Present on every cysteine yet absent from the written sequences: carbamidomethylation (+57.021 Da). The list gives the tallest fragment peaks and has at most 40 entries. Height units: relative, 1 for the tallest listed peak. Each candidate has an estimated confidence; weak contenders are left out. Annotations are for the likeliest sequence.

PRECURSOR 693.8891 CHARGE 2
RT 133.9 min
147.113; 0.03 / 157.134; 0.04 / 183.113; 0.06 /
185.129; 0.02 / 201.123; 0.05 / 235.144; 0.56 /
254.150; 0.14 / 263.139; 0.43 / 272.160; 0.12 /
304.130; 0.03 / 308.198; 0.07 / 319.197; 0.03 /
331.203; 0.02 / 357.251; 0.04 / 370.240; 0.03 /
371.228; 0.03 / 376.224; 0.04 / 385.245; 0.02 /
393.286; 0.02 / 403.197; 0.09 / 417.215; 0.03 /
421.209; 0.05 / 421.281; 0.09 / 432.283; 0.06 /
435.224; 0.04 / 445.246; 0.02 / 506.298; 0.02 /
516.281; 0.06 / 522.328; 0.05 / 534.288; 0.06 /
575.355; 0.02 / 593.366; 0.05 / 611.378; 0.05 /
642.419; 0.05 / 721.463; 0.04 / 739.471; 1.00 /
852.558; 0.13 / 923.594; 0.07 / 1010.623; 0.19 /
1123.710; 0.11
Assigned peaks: none
Sequence: unknown

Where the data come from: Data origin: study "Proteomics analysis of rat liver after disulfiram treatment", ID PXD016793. Sample origin: Rattus norvegicus. Sample details: strain: Sprague-Dawley; material: liver; treatment: none (standard diet alone); dose: 0 mg/kg body weight; medium: standard diet; time: 12 weeks. The proteins underwent trypsin digestion. These are HCD spectra acquired on Q Exactive.